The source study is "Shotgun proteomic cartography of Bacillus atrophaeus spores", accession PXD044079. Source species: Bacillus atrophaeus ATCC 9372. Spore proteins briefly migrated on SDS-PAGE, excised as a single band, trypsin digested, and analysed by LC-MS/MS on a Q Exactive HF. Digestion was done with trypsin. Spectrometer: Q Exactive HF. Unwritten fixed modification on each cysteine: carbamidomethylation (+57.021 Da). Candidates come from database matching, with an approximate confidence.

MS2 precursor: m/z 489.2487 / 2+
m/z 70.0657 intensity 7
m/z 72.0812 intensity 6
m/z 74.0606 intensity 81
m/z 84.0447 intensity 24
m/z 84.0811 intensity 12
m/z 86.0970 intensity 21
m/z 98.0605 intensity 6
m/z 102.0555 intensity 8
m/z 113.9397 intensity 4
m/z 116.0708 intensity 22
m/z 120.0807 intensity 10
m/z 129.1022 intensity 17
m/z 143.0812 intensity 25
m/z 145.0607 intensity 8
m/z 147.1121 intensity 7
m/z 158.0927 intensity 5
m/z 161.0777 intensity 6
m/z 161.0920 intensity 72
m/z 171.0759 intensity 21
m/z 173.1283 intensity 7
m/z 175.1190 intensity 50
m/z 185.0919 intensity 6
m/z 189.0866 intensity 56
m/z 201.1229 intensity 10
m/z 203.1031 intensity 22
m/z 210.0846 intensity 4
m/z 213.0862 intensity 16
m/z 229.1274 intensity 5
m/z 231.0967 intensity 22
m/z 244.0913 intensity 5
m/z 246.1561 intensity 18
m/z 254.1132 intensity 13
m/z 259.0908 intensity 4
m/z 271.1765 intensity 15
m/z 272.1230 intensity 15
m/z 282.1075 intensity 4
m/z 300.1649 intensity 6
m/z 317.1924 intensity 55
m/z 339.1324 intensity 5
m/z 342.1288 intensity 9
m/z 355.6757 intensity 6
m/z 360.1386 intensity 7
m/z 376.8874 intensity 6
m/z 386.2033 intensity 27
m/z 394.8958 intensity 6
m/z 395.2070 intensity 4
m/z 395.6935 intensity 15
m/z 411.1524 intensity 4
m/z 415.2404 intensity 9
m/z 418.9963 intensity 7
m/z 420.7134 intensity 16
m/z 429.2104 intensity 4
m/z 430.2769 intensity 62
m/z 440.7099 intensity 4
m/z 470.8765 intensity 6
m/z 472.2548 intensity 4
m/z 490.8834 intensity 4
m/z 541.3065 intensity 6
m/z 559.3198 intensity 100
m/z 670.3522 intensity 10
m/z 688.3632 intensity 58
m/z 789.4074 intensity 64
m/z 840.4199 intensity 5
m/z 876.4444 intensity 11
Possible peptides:
  TSTEEIAAR (99%)
Precursor mass error: +0.3 ppm; Cleavages seen: 8 of 8; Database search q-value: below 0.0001; From protein: Valine--tRNA ligase (valS, A0ABN3ZE92); Taxon: Bacillus atrophaeus; Neutral mass: 976.483 Da; Order not shown by the fragments: none
Fragment matches: 74.06 a1 | 84.04 immonium E-H2O | 86.10 immonium L/I | 102.06 immonium E | 143.08 int AA | 158.09 y1-NH3 | 161.09 a2 | 171.08 b2-H2O | 175.12 y1 | 189.09 b2 | 203.10 int TE-CO | 213.09 int TE-H2O | 229.13 y2-NH3 | 231.10 int TE | 246.16 y2 | 259.09 int EE | 272.12 b3-H2O | 300.16 y3-NH3 | 317.19 y3 | 342.13 int TEE-H2O | 360.14 int TEE | 386.20 y7-H2O++ | 395.21 y7++ | 430.28 y4 | 541.31 y5-H2O | 559.32 y5 | 670.35 y6-H2O | 688.36 y6 | 789.41 y7 | 876.44 y8